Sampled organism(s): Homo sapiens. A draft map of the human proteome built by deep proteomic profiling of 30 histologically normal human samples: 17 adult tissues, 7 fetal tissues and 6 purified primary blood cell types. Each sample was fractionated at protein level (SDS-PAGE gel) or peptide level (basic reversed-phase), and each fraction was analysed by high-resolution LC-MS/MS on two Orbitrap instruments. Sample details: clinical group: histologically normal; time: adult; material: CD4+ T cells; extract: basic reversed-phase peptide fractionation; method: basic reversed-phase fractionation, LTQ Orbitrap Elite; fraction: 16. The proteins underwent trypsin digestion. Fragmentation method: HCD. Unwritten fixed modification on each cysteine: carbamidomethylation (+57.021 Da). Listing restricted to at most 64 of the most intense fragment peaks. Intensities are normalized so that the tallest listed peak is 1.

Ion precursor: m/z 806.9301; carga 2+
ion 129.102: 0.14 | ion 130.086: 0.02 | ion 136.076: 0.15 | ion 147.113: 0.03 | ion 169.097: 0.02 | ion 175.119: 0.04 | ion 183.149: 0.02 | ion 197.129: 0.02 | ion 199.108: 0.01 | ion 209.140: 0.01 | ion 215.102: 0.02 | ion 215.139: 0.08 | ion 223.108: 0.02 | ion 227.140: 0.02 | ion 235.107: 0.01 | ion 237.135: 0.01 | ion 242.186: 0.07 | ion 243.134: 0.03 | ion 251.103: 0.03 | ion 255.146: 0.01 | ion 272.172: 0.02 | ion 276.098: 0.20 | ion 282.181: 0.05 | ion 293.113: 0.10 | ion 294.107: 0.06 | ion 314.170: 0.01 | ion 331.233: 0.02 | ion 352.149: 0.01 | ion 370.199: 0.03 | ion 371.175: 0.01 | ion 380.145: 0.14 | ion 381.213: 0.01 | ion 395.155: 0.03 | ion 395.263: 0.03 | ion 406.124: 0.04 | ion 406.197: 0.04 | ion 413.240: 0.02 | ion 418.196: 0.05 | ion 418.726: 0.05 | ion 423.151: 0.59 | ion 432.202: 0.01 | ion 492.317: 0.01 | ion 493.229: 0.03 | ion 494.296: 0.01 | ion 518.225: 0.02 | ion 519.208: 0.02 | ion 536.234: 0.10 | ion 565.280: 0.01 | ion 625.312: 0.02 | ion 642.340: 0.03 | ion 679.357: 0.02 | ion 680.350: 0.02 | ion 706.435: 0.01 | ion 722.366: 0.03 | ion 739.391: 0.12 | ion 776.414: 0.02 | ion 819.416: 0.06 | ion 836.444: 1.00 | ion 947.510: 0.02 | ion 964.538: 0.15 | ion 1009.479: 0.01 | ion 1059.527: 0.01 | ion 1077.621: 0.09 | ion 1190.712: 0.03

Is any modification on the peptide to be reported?
Yes. On the peptide: carbamylation on the N-terminus.

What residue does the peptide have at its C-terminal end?
That is arginine (R).

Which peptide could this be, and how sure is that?
(carb)-SYELLKPPPICPR, probability 0.99

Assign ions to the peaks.
immonium Y at 136.076 | y1 at 175.119 | int. EL-CO at 215.139 | int. LK at 242.186 | int. EL at 243.134 | y2-NH3 at 255.146 | y2 at 272.172 | b2-H2O at 276.098 | int. YE at 293.113 | b2 at 294.107 | y6²⁺ at 370.199 | int. PIC at 371.175 | a3 at 395.155 | int. YEL at 406.197 | y7²⁺ at 418.726 | b3 at 423.151 | y3 at 432.202 | b4-H2O at 518.225 | b4 at 536.234 | int. PPPIC at 565.280 | y5-NH3 at 625.312 | y5 at 642.340 | y6-NH3 at 722.366 | y6 at 739.391 | y7-NH3 at 819.416 | y7 at 836.444 | y8-NH3 at 947.510 | y8 at 964.538 | y9 at 1077.621 | y10 at 1190.712

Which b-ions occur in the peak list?
b2, b3 and b4.

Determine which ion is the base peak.
The annotation at m/z 836.444 is y7, which stands for the last 7 residues (PPPICPR), charge 1+.

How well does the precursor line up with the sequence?
We calculate m/z 806.9294, so the error is +0.8 ppm.

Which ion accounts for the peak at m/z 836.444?
The ion observed at m/z 836.444 is y7. It represents the last 7 residues (PPPICPR), charge 1+.